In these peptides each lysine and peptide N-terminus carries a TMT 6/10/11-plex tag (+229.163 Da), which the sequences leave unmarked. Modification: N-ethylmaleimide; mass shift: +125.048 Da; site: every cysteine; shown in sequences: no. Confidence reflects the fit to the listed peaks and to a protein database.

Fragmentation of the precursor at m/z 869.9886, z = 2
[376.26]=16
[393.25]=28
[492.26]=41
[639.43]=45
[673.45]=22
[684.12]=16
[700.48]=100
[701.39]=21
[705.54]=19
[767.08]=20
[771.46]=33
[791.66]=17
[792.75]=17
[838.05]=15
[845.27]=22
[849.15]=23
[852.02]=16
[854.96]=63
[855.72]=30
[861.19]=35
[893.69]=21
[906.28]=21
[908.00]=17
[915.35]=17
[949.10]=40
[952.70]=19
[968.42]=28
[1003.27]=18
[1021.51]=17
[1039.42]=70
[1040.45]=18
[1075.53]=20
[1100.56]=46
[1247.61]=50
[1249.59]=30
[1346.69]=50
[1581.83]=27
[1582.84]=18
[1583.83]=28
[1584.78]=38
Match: YVFCTAPINK (99%)
PTMs: only the fixed ones | Chemical formula: C76[13C]8H129N15[15N]2O20S | Calculated mass: 1737.9530 Da | Mass error: +5.6 ppm | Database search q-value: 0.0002 | Residues the ladder does not order: C4-T5, P7-I8
Fragment ions: 700.48 y4, 1039.42 b6, 1247.61 y8, 1346.69 y9, 1100.56 y7, 639.43 b3, 492.26 b2, 861.19 p-18^2, 771.46 y5, 1249.59 b8, 393.25 b1, 968.42 b5, 701.39 y4 isotope, 1040.45 b6 isotope, 1021.51 b6-18, 376.26 y1

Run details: This sample is of Mus musculus origin. The peptides result from digestion with trypsin. Run on LTQ Orbitrap Velos, fragmented with CID. Expect fragment mass errors of up to 0.5 m/z.